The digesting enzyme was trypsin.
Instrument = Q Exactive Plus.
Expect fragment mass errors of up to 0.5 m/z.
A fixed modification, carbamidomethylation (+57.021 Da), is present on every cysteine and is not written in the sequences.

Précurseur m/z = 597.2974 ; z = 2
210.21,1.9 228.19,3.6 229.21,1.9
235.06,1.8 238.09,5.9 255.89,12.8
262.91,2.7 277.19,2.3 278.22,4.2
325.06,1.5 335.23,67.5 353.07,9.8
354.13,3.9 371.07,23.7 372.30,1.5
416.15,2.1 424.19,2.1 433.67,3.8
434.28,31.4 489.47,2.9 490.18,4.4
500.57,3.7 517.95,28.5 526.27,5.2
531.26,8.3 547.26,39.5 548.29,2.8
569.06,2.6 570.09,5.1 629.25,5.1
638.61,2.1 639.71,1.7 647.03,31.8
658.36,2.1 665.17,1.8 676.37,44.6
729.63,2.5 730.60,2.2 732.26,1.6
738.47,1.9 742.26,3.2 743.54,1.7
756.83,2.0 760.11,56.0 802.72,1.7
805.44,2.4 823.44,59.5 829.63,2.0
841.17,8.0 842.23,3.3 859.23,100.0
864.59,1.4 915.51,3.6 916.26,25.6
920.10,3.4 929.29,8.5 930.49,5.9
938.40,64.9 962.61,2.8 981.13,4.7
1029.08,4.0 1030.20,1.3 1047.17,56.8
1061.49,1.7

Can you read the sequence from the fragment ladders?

The neutral mass calculated from the precursor m/z 597.2974 and charge 2+ is 1192.580 Da.

y ladder (C-terminus first), start = water + proton (19.018):
y2 278.22: +259.20 = perhaps C(+57.02) + V, or K/Q + M (order unknown)
y3 335.23: +57.01 = G
y4 434.28: +99.05 = V
y5 547.26: +112.98 = L/I
y6 676.37: +129.11 = E
y7 823.44: +147.07 = F
y8 938.40: +114.96 = D
Beyond the last y ion, up to the whole peptide (MH+): 255.19 = perhaps R + V (order unknown)

b ladder (N-terminus first), start = proton (1.007):
b2 255.89: +254.88 = perhaps R + V (order unknown)
b3 371.07: +115.18 = D
b4 517.95: +146.88 = F
b5 647.03: +129.08 = E
b6 760.11: +113.08 = L/I
b7 859.23: +99.12 = V
b8 916.26: +57.03 = G
b9 1047.17: +130.91 = M
Spacing between the final b ion and MH+ minus water: 128.41 = K/Q

Sequence with mass gaps: (254.88 Da)DFELVGM(K/Q). L = Leu or Ile.

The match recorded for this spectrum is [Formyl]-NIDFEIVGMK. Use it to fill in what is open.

254.88: [Formyl]-NI, 255.122 by calculation
Calculated mass 1192.580 Da; observed 1192.580 Da.

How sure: strong, 90%
What each peak is: [(859.23, "b7"), (335.23, "y3"), (938.40, "y8"), (823.44, "y7"), (1047.17, "b9"), (760.11, "b6"), (676.37, "y6"), (547.26, "y5"), (647.03, "b5"), (434.28, "y4"), (517.95, "b4"), (916.26, "b8"), (371.07, "b3"), (255.89, "b2"), (353.07, "b3-H2O"), (841.17, "b7-H2O"), (238.09, "b2-H2O"), (526.27, "y9++"), (629.25, "b5-H2O"), (490.18, "a4"), (278.22, "y2"), (228.19, "a2"), (742.26, "b6-H2O"), (548.29, "y5 13C"), (805.44, "y7-H2O"), (658.36, "y6-H2O"), (416.15, "y4-H2O")]